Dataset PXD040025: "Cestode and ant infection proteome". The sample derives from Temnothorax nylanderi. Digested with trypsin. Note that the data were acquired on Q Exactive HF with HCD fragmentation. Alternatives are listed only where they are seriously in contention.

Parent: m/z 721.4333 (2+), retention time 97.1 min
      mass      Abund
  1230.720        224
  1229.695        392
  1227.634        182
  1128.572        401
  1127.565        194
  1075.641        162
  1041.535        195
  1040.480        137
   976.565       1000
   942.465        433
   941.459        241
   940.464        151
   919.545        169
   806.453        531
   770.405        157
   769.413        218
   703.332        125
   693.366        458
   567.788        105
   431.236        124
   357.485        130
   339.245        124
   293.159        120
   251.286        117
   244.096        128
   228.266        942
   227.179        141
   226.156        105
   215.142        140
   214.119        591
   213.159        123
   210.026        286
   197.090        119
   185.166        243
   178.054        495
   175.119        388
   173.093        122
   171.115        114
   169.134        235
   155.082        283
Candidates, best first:
1) LVGPVGLLYVQQR	99%
Chemical formula: C67H112N18O17 | Explained intensity: 34% | Protein: Protein N-terminal asparagine amidohydrolase (LOC112452562, A0A6J1PGC7)
Matched peaks:
976.57: y8
806.45: y6
693.37: y5
1229.70: y11
175.12: y1
185.17: a2
919.55: y7
1075.64: y9
431.24: y3
213.16: b2